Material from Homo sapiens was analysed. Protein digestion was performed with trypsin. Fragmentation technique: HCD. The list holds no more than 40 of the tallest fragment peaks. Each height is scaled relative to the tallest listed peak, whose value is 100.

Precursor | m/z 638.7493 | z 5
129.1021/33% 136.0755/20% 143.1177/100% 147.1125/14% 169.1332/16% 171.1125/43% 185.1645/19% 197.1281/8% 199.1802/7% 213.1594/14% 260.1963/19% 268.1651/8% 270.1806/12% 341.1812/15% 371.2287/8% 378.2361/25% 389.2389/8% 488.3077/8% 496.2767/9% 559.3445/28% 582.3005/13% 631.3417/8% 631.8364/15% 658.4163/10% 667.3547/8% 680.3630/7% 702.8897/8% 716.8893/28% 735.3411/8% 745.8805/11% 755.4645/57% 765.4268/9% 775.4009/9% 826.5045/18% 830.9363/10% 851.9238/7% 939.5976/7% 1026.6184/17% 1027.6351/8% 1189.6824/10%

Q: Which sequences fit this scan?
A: AVVLMSHLGRPDGVPMPDKYSLAPVAVELK (99%)

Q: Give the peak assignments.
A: 147.1125 (y(1) +K), 260.1963 (y(2) +L), 389.2389 (y(3) +E), 488.3077 (y(4) +V), 559.3445 (y(5) +A), 658.4163 (y(6) +V), 755.4645 (y(7) +P), 378.2361 (y(7)++), 826.5045 (y(8) +A), 1026.6184 (y(10) +SL), 1189.6824 (y(11) +Y), 171.1125 (b(2) +AV), 270.1806 (b(3) +V), 667.3547 (b(13)++), 716.8893 (b(14)++ +V), 830.9363 (b(16)++ +PM), 129.1021 (y(1)-H2O), 371.2287 (y(3)-H2O), 143.1177 (a(2)), 169.1332 (internal-VP-CO), 185.1645 (internal-VL-CO), 197.1281 (internal-VP), 213.1594 (internal-VL), 268.1651 (internal-APV), 341.1812 (internal-PDK), 496.2767 (internal-PVAVE), 136.0755 (imm Y)

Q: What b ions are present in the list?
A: b2, b3, b13, b14 and b16.

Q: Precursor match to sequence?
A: theoretical_mz=638.7491; error=+0.4 ppm.

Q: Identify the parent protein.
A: Phosphoglycerate kinase 2 (PGK2, P07205), residues 57 to 86.

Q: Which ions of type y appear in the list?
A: y1, y2, y3, y4, y5, y6, y7, y8, y10 and y11.